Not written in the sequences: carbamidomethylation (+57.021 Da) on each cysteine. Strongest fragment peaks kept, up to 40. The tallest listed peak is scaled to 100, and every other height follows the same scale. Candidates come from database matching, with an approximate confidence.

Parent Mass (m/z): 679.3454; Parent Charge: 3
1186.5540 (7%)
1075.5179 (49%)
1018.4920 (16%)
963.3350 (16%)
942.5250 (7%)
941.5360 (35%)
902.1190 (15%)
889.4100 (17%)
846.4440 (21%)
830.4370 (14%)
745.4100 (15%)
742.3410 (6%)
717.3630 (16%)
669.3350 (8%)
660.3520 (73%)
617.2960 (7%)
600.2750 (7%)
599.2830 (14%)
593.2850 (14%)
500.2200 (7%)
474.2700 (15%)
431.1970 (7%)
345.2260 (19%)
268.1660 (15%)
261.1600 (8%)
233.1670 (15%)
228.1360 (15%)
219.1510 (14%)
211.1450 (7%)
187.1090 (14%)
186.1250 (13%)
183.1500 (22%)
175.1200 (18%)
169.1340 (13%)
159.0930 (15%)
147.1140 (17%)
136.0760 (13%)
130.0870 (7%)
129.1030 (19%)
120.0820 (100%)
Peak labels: y1 +R at 175.1200 | y3 +GL at 345.2260 | y4 +E at 474.2700 | y5 +W at 660.3520 | y7 +SV at 846.4440 | y9 +GD at 1018.4920 | y10 +G at 1075.5179 | b2 +VS at 187.1090 | y11-NH3 at 1186.5540 | y11-H2O++ at 593.2850 | b3-H2O at 268.1660 | b6-H2O at 617.2960 | int(VQ) at 228.1360 | imm F at 120.0820 | imm W at 159.0930
Sequence: VSVFDSVVQGGDSVWEGLR - fairly confident, 90%
Modifications: none; Elemental formula: C90H138N24O30; Mass error: +6.5 ppm; Intensity explained: 54%; Bond coverage: 8 of 18; Residues the ladder does not order: V1-S2, V3-Q9, G11-D12, S13-V14, G17-L18

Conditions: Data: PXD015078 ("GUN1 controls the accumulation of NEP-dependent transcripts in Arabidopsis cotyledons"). Sample organism: Arabidopsis thaliana. Conditions of this sample: strain: Col-0; genotype: wild type; material: seedlings (cotyledons); treatment: lincomycin; time: 6 days after sowing; extract: soluble protein fraction. Proteins were subjected to digestion with trypsin. Spectrometer: Q Exactive.